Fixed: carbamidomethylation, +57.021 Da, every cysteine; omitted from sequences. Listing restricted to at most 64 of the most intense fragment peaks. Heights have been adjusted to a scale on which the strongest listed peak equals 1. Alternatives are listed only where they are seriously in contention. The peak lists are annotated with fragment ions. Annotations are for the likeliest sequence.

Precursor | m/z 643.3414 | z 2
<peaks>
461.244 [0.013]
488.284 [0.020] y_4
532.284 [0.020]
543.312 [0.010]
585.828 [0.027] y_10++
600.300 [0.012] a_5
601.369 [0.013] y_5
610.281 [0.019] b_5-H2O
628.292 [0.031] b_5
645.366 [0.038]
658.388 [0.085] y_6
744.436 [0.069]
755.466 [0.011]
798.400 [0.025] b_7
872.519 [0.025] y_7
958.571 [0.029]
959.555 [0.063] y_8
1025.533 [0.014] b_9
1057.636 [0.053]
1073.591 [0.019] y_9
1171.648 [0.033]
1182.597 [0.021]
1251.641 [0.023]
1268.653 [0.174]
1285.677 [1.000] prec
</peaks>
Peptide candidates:
1. DPNSK[hydroxyisobutyryl]GLNLNK [90%]
Modifications: hydroxyisobutyrylation on K5; Molecular formula: C54H92N16O20; Mass error: +0.7 ppm; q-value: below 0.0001; Species: Mus musculus

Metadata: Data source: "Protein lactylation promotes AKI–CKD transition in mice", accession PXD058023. The sample under study is from Mus musculus. Conditions of this sample: material: kidney. The protease used was trypsin. The experiment used timsTOF Pro as its mass spectrometer. Where isotope peaks gave a fragment's charge, it was converted to its singly charged m/z.